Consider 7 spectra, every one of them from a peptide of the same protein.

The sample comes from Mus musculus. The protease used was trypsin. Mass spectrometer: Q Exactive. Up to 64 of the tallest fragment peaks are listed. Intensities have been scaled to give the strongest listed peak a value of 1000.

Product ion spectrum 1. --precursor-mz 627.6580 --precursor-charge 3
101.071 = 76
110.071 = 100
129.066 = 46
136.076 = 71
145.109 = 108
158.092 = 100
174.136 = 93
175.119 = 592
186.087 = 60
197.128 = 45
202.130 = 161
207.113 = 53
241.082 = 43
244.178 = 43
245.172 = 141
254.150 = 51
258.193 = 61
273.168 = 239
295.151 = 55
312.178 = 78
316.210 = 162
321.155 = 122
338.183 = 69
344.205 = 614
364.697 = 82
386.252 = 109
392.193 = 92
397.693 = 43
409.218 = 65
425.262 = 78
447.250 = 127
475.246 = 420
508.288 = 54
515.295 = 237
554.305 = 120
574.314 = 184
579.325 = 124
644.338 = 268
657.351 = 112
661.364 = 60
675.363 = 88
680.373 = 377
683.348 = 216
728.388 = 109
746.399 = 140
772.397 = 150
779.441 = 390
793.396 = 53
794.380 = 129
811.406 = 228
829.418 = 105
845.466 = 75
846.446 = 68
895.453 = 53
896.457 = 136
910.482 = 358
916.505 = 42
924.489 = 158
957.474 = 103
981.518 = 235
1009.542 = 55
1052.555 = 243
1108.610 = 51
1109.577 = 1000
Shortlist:
1) (itraq4)-LQEEQGQLQEELHR (99%)
Ions assigned: 101.07 [Imm-Q] | 110.07 [Imm-H] | 145.11 [cleaved tag] | 158.09 [y1-NH3] | 175.12 [y1] | 186.09 [QG internal] | 258.19 [b1] | 295.15 [y2-NH3] | 312.18 [y2] | 386.25 [b2] | 397.69 [y6-NH3(2+)] | 425.26 [y3] | 515.30 [b3] | 554.31 [y4] | 644.34 [b4] | 683.35 [y5] | 772.40 [b5] | 793.40 [y6-H2O] | 794.38 [y6-NH3] | 811.41 [y6] | 829.42 [b6] | 924.49 [y7] | 957.47 [b7] | 1052.56 [y8] | 1109.58 [y9]

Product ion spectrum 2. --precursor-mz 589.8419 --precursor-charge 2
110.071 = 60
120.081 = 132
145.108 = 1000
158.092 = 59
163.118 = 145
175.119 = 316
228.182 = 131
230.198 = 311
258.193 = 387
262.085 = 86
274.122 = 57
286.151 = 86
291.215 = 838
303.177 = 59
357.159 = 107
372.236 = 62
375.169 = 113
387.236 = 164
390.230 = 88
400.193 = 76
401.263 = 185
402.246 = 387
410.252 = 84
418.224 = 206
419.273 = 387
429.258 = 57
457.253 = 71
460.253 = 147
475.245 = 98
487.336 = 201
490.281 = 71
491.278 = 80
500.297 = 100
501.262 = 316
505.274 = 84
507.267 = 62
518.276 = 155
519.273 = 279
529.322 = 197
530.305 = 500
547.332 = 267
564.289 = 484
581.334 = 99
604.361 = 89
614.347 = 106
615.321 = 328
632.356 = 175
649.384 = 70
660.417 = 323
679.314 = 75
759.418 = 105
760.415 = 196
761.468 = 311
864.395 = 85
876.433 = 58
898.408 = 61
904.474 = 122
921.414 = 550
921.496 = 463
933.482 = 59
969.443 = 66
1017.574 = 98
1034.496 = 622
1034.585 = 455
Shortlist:
1) (itraq4)-LC(cam)TLQQK(itraq4) (99%)
Ions assigned: 145.11 [cleaved tag] | 230.20 [a1] | 258.19 [b1] | 262.09 [C(cam)T internal] | 291.22 [y1] | 357.16 [C(cam)TL-H2O internal] | 375.17 [C(cam)TL internal] | 390.23 [a2] | 401.26 [y2-H2O] | 402.25 [y2-NH3] | 418.22 [b2] | 419.27 [y2] | 491.28 [a3] | 501.26 [b3-H2O] | 519.27 [b3] | 529.32 [y3-H2O] | 530.31 [y3-NH3] | 547.33 [y3] | 581.33 [precursor-NH3(2+)] | 604.36 [a4] | 614.35 [b4-H2O] | 632.36 [b4] | 660.42 [y4] | 760.42 [b5] | 761.47 [y5] | 904.47 [y6-NH3] | 921.50 [y6]

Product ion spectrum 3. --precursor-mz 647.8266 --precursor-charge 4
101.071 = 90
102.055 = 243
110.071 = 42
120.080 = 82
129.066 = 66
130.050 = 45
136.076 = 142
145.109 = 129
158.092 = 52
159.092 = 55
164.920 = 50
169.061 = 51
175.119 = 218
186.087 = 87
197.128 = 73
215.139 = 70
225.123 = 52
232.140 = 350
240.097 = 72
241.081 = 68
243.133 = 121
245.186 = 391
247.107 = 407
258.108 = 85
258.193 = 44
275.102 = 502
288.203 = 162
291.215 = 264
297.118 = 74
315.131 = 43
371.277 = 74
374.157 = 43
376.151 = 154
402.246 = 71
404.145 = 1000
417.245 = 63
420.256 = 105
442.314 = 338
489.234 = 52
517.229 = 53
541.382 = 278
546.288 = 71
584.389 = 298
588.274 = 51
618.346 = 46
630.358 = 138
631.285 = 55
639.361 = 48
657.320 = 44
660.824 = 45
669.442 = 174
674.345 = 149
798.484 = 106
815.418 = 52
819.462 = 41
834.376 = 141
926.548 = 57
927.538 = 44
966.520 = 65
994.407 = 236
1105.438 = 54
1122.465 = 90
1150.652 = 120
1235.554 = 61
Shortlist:
1) (itraq4)-LLAVQEQLEGQLQC(cam)C(cam)QEELR (99%)
Ions assigned: 101.07 [Imm-Q] | 102.06 [Imm-E] | 145.11 [cleaved tag] | 158.09 [y1-NH3] | 175.12 [y1] | 258.19 [b1] | 288.20 [y2] | 297.12 [EGQ-H2O internal] | 315.13 [EGQ internal] | 371.28 [b2] | 417.25 [y3] | 442.31 [b3] | 541.38 [b4] | 546.29 [y4] | 657.32 [y5-NH3] | 669.44 [b5] | 674.35 [y5] | 798.48 [b6] | 834.38 [y6] | 926.55 [b7] | 994.41 [y7] | 1105.44 [y8-NH3] | 1122.47 [y8] | 1150.65 [b9-H2O] | 1235.55 [y9]

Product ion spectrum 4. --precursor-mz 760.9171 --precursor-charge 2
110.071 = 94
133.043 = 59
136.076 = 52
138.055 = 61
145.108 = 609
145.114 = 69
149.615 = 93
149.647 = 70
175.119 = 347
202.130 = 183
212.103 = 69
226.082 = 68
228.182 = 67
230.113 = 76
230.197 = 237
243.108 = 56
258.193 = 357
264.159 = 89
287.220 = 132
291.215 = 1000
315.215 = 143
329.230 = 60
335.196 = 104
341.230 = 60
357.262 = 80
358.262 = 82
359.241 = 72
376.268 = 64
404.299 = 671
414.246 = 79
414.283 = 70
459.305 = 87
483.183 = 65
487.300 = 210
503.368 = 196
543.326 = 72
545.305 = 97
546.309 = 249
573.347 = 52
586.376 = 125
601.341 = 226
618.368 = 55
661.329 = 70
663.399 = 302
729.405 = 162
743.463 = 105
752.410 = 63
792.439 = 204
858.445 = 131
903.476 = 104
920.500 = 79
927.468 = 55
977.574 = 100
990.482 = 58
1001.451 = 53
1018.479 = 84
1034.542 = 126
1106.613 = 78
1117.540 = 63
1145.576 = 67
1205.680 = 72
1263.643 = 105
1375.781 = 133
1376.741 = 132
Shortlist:
1) (itraq4)-LTQNQEC(cam)VLK(itraq4) (99%)
Ions assigned: 133.04 [Imm-C(cam)] | 145.11 [cleaved tag] | 212.10 [TQ-H2O internal] | 230.11 [TQ internal] | 230.20 [a1] | 243.11 [QN internal] | 258.19 [b1] | 291.22 [y1] | 341.23 [b2-H2O] | 359.24 [b2] | 404.30 [y2] | 459.31 [a3] | 487.30 [b3] | 503.37 [y3] | 573.35 [a4] | 601.34 [b4] | 663.40 [y4] | 729.41 [b5] | 752.41 [precursor-NH3(2+)] | 792.44 [y5] | 858.45 [b6] | 903.48 [y6-NH3] | 920.50 [y6] | 990.48 [a7] | 1001.45 [b7-NH3] | 1018.48 [b7] | 1034.54 [y7] | 1117.54 [b8] | 1145.58 [y8-NH3] | 1263.64 [y9]

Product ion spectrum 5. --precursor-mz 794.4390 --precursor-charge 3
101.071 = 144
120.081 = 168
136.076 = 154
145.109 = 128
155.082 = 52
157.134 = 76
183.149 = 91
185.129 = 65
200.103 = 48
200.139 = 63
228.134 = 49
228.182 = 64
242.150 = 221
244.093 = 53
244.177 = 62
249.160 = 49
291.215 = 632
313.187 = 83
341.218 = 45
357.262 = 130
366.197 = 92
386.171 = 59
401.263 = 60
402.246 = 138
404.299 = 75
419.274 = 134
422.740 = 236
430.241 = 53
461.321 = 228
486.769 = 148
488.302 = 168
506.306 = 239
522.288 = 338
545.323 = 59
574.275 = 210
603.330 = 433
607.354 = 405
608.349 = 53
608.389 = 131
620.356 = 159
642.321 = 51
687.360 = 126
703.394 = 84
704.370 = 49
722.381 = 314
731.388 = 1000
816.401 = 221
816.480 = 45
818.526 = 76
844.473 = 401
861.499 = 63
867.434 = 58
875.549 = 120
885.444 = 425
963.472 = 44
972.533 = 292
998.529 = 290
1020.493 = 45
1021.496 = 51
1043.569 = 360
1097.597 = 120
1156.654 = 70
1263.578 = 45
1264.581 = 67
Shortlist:
1) (itraq4)-VLMDQLQALQVLYDTSQK(itraq4) (99%)
Ions assigned: 101.07 [Imm-Q] | 136.08 [Imm-Y] | 145.11 [cleaved tag] | 157.13 [AL-CO internal] | 185.13 [AL internal] | 200.10 [QA internal] | 200.14 [QV-CO internal] | 228.13 [QV internal] | 242.15 [QL internal] | 244.09 [DQ internal] | 244.18 [b1] | 291.22 [y1] | 313.19 [LQA internal] | 341.22 [LQV internal] | 357.26 [b2] | 401.26 [y2-H2O] | 402.25 [y2-NH3] | 419.27 [y2] | 488.30 [b3] | 506.31 [y3] | 603.33 [b4] | 607.35 [y4] | 703.39 [a5] | 704.37 [y5-H2O] | 722.38 [y5] | 731.39 [b5] | 816.48 [a6] | 844.47 [b6] | 867.43 [y6-H2O] | 885.44 [y6] | 972.53 [b7] | 998.53 [y7] | 1043.57 [b8] | 1097.60 [y8] | 1156.65 [b9]

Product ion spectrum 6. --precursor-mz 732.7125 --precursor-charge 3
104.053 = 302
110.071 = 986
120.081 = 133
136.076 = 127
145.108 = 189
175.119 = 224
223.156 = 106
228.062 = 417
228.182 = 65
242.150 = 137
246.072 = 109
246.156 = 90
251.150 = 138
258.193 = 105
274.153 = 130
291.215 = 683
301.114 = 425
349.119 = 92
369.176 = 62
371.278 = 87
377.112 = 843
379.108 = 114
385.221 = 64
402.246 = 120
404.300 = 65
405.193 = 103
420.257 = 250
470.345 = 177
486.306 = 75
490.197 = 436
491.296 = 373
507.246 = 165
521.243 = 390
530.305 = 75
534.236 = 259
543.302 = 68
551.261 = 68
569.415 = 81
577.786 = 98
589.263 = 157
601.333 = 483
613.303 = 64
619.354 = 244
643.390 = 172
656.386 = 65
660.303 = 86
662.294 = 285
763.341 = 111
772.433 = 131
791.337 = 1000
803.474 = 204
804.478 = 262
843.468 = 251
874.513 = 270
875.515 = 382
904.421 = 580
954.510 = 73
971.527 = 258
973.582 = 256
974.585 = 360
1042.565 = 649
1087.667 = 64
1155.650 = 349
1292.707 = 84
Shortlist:
1) (itraq4)-EMEQELHLAQAEIQNLR (99%)
Ions assigned: 104.05 [Imm-M] | 110.07 [Imm-H] | 145.11 [cleaved tag] | 175.12 [y1] | 223.16 [LH-CO internal] | 242.15 [IQ internal] | 246.16 [a1] | 251.15 [LH internal] | 274.15 [b1] | 385.22 [y3-NH3] | 402.25 [y3] | 405.19 [b2] | 521.24 [b7(2+)] | 530.31 [y4] | 534.24 [b3] | 577.79 [b8(2+)] | 613.30 [b9(2+)] | 643.39 [y5] | 662.29 [b4] | 763.34 [a5] | 772.43 [y6] | 791.34 [b5] | 843.47 [y7] | 904.42 [b6] | 954.51 [y8-NH3] | 971.53 [y8] | 1042.57 [y9] | 1155.65 [y10] | 1292.71 [y11]

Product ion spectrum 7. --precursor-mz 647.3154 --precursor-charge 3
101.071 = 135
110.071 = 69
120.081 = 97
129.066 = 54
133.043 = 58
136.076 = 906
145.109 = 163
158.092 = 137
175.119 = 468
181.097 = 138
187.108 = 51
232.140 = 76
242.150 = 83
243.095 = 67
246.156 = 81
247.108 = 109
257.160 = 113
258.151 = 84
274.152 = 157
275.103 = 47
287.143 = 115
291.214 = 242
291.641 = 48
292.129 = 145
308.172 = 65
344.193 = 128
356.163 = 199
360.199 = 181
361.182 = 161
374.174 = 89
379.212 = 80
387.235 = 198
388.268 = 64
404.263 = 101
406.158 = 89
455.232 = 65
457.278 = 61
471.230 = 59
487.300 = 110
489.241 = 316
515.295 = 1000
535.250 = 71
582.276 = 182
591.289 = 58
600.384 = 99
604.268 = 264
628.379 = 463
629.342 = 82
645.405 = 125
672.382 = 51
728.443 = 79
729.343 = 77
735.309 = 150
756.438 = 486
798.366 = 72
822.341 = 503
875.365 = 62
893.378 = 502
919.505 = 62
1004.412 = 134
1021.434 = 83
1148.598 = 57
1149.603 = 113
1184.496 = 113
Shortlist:
1) (itraq4)-ELQLQYQASMDEQGR (99%)
Ions assigned: 101.07 [Imm-Q] | 136.08 [Imm-Y] | 145.11 [cleaved tag] | 158.09 [y1-NH3] | 175.12 [y1] | 232.14 [y2] | 242.15 [LQ internal] | 246.16 [a1] | 274.15 [b1] | 292.13 [QY internal] | 360.20 [y3] | 387.24 [b2] | 471.23 [y4-H2O] | 487.30 [a3] | 489.24 [y4] | 515.30 [b3] | 600.38 [a4] | 604.27 [y5] | 628.38 [b4] | 728.44 [a5] | 735.31 [y6] | 756.44 [b5] | 822.34 [y7] | 875.37 [y8-H2O] | 893.38 [y8] | 919.51 [b6] | 1004.41 [y9-NH3] | 1021.43 [y9] | 1184.50 [y10]

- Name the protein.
  Coiled-coil domain-containing protein 136 (Ccdc136, Q3TVA9).

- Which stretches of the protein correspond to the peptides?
  EMEQELHLAQAEIQNLR (136-152), LCTLQQK (369-375), LQEEQGQLQEELHR (572-585), LTQNQECVLK (626-635), VLMDQLQALQVLYDTSQK (676-693), ELQLQYQASMDEQGR (926-940), LLAVQEQLEGQLQCCQEELR (941-960).

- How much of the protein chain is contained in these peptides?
  101 of the 1136 residues, or 9%.